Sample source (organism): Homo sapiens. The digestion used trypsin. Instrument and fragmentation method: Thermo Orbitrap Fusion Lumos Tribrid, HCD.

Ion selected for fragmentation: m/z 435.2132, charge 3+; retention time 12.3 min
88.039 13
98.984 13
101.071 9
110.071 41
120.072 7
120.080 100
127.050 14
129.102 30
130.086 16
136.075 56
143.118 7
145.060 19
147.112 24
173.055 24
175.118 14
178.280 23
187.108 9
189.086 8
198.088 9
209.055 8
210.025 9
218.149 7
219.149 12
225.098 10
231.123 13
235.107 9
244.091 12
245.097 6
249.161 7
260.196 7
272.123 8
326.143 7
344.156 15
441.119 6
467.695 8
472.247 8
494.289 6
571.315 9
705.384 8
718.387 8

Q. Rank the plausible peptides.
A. DGAGDVAFVKHST (high)

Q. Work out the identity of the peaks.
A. 120.080 immonium F, 110.071 immonium H, 173.055 b2, 145.060 a2, 344.156 y3, 88.039 a1, 244.091 b3, 225.098 internal HS, 571.315 y5, 718.387 y6, 272.123 internal GDV, 189.086 y2-H2O, 472.247 y4, 326.143 y3-H2O